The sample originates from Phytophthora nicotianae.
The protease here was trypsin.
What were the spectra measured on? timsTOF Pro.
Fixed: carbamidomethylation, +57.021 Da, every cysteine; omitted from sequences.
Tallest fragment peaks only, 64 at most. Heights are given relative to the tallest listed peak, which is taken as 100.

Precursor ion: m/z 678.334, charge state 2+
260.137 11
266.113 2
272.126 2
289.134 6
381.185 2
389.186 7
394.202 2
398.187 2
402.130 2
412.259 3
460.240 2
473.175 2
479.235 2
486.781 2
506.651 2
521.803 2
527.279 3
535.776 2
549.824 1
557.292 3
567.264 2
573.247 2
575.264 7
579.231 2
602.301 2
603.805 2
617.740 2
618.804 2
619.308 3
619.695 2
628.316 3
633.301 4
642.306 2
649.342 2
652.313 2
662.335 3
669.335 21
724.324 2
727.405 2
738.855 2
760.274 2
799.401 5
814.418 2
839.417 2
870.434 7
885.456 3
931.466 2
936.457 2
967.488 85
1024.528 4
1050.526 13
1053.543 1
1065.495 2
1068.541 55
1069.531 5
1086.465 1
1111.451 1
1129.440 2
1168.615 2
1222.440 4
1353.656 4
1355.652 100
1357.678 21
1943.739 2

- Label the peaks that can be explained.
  {"260.14": "a2", "389.19": "b3", "618.80": "y11-H2O²⁺", "619.31": "y11-NH3²⁺", "669.34": "p-H2O²⁺", "799.40": "b7", "870.43": "y8", "936.46": "b8", "967.49": "y9", "1050.53": "y10-H2O", "1065.50": "b9", "1068.54": "y10"}

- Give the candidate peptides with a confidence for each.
  TWTPAELHESGK
How sure: very high, 99%
Lower-ranked matches: -

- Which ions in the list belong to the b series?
  b3, b7, b8 and b9.

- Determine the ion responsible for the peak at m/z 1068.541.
  m/z 1068.541 is labelled y10, which refers to the last 10 residues (TPAELHESGK), charge 1+.

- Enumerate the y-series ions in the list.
  y8, y9 and y10.